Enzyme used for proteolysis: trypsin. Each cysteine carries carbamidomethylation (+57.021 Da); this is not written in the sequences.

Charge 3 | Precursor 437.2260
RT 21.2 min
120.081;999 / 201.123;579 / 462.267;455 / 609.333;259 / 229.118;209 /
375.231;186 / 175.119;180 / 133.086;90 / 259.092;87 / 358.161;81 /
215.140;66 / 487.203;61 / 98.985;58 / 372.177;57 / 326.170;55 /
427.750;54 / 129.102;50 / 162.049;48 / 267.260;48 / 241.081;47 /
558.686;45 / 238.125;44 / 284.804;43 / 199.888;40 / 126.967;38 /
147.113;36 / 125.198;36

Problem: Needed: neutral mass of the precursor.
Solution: 1308.656 Da, obtained as 3 × (m/z − 1.00728).

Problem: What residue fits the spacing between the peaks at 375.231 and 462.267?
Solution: The interval measures 87.036 and matches serine (S), residue mass 87.032.

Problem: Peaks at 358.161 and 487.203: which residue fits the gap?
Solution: The two peaks differ by 129.042; this matches glutamate (E), residue mass 129.043.

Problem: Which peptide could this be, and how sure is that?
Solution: DLEEITFSSLR (0.99)

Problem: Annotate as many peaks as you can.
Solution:
| m/z | ion |
|---|---|
| 120.081 | immonium F |
| 175.119 | y1 |
| 201.123 | a2 |
| 215.140 | internal-IT |
| 229.118 | b2 |
| 241.081 | internal-EE-H2O |
| 259.092 | internal-EE |
| 358.161 | b3 |
| 372.177 | internal-LEE |
| 375.231 | y3 |
| 462.267 | y4 |
| 487.203 | b4 |
| 609.333 | y5 |

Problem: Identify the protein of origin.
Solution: Large ribosomal subunit protein uL15 (rplO, A0A0B2E160, Helicobacter pylori), residues 86 to 96.

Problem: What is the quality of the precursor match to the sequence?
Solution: Computed m/z 437.2260, giving 0.0 ppm error.

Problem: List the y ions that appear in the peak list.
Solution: y1, y3, y4 and y5.

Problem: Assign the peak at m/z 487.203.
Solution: m/z 487.203 is due to b4, that is, the first 4 residues (DLEE), charge 1+.